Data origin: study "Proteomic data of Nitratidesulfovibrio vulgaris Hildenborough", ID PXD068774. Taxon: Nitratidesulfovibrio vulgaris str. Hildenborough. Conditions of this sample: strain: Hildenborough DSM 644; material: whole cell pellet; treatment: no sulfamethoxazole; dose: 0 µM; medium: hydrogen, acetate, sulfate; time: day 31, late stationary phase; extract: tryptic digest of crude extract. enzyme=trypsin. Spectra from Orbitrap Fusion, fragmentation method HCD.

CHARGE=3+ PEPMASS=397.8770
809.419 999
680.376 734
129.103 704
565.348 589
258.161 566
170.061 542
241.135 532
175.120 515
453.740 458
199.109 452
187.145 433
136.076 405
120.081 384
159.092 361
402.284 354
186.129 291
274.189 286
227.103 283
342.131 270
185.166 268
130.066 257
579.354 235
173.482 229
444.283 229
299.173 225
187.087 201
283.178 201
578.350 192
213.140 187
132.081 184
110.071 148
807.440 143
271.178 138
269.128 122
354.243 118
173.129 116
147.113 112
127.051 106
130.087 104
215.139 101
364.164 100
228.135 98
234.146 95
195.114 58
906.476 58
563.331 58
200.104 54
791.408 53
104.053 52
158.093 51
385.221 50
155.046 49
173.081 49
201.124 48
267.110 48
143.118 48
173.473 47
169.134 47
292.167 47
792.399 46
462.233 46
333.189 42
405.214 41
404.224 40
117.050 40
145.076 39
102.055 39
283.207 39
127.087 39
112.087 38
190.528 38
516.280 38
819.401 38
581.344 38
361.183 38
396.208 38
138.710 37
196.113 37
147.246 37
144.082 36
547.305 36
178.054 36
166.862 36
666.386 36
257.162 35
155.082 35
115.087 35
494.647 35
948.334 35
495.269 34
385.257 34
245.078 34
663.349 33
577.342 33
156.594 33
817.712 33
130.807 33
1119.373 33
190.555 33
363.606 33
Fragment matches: 175.120: y1, 274.189: y2, 402.284: y3, 565.348: y4, 283.178: y4^2+, 680.376: y5, 809.419: y6, 405.214: y6^2+, 906.476: y7, 453.740: y7^2+, 158.093: y1-NH3, 257.162: y2-NH3, 385.257: y3-NH3, 663.349: y5-NH3, 791.408: y6-H2O, 792.399: y6-NH3, 396.208: y6-H2O^2+, 258.161: a2, 342.131: internal PED, 102.055: Imm-E, 112.087: Imm-R-NH3, 136.076: Imm-Y, 159.092: Imm-W
Top candidate: WVPEDYKVR
Chance of being right: 99%
Lower-ranked matches: nothing close
Modifications: none; Elemental formula: C56H82N14O15; Calculated mass: 1190.6084 Da; Intensity explained: 40%; Protein match: Adenylyl-sulphate reductase, alpha subunit (aprA, Q72DT2); Protein's organism: Nitratidesulfovibrio vulgaris; Precursor neutral mass: 1190.609 Da